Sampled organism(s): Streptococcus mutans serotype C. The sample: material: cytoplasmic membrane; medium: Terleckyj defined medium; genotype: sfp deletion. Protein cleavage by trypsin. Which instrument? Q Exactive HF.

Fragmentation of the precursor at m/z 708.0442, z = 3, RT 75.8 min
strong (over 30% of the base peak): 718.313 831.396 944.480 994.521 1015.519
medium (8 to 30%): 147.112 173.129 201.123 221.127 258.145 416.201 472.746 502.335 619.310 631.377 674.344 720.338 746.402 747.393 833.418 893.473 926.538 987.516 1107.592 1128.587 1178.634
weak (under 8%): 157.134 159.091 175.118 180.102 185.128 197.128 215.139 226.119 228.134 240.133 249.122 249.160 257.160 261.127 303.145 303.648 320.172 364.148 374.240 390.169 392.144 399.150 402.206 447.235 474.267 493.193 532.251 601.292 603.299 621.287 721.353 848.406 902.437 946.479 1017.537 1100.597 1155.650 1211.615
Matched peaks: y1 at 147.112; LA-CO internal at 157.134; LA internal at 185.128; LT-H2O internal at 197.128; LT internal at 215.139; TF-CO internal at 221.127; VQ internal at 228.134; TF internal at 249.122; y2-H2O at 257.160; y2-NH3 at 258.145; b2-NH3 at 303.145; b2 at 320.172; TFD internal at 364.148; y3 at 374.240; FDE internal at 392.144; PDAD internal at 399.150; b7 2+ at 416.201; y7 2+ at 447.235; b8 2+ at 472.746; TFDE internal at 493.193; y4 at 502.335; b4 at 532.251; y5 at 631.377; b6 at 718.313; y6 at 746.402; b7 at 831.396; y7 at 893.473; b8 at 944.480; y8 at 994.521; b9 at 1015.519; y9 at 1107.592; y10 at 1178.634
Rank 1: YRPDADILALTFDEKVQK
Match confidence: 99%
Could also be: none found
Modifications: none | Chemical formula: C96H152N24O30 | Theoretical neutral mass: 2121.1106 Da | Mass error: +0.1 ppm | Intensity explained: 71% | Bond coverage: 13 of 17 | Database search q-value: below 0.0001 | From protein: Pyruvate kinase (pyk, A0AAX1K3G1) | Protein's organism: Streptococcus mutans | Measured neutral mass: 2121.111 Da